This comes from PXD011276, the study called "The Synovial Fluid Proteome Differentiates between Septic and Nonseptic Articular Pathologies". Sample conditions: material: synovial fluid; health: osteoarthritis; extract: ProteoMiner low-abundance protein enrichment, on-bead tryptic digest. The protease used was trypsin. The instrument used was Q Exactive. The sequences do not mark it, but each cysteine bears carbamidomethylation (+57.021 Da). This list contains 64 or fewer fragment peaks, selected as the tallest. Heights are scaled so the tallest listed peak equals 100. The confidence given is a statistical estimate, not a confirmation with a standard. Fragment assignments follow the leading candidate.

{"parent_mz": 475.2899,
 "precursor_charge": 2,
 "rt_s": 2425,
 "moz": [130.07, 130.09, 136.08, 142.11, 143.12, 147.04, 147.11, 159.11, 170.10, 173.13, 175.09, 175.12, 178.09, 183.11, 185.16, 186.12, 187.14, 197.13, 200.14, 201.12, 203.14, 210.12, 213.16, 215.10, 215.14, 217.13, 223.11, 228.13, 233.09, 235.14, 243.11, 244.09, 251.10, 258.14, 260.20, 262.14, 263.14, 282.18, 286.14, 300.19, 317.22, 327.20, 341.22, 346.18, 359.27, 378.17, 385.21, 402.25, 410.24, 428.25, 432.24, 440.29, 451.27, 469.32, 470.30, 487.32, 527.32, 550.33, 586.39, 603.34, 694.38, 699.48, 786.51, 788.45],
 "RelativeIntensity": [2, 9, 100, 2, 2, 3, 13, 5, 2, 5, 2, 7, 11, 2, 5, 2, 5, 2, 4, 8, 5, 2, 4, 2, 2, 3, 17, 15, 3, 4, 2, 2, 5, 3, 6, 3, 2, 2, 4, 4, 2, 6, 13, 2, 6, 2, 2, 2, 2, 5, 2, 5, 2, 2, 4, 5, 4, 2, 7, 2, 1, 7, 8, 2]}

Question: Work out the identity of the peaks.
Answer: {"y1 +K": 147.11, "y2 +I": 260.20, "y3 +V": 359.27, "y4 +Q": 487.32, "y5 +V": 586.39, "y6 +L": 699.48, "y7 +S": 786.51, "b2 +YS": 251.10, "y1-NH3": 130.09, "y4-H2O": 469.32, "y4-NH3": 470.30, "b2-H2O": 233.09, "b3-H2O": 346.18, "a2": 223.11, "internal SL-CO": 173.13, "internal SL-H2O": 183.11, "internal LV-CO": 185.16, "internal VQ-CO": 200.14, "internal SL": 201.12, "internal LV": 213.16, "internal VQ": 228.13, "internal SLV-H2O": 282.18, "internal SLV": 300.19, "internal VQV": 327.20, "internal LVQ": 341.22, "internal SLVQ": 428.25, "internal LVQV": 440.29, "imm(Y)": 136.08}

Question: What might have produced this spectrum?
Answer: YSLVQVIK (0.99)

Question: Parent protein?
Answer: Fetuin B (FETUB, F6RRV1), residues 189 to 196.